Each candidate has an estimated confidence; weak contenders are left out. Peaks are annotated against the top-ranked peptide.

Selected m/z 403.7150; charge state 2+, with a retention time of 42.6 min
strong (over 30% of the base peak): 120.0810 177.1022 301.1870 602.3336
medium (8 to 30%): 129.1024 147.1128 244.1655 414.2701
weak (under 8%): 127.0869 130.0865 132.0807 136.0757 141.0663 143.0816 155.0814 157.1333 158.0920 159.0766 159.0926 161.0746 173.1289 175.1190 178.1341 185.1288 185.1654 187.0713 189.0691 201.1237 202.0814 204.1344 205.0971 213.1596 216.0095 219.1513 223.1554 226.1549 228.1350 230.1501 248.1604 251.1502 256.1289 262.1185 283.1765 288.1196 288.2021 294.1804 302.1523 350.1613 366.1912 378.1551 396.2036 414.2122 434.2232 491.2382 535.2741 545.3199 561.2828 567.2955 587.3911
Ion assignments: 120.0810 imm F, 127.0869 GP-CO internal, 129.1024 y1-H2O, 130.0865 y1-NH3, 147.1128 y1, 155.0814 GP internal, 161.0746 GM-CO internal, 177.1022 a2, 189.0691 GM internal, 205.0971 b2, 226.1549 y2-H2O, 244.1655 y2, 262.1185 b3, 283.1765 y3-H2O, 301.1870 y3, 302.1523 GMI internal, 414.2701 y4, 602.3336 y6
ID: GFGMIGPK
Match probability: 99%
Calculated mass: 805.4156 Da | Precursor mass error: -0.2 ppm | Explained intensity: 79% | Order not fixed by the main ion series: G1-F2

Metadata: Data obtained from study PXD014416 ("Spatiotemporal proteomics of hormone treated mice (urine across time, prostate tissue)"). Organism: Mus musculus. Conditions of this sample: material: prostate; treatment: untreated; time: 8 weeks. Peptides were generated by digestion with trypsin. Instrument and fragmentation method: Q Exactive, HCD.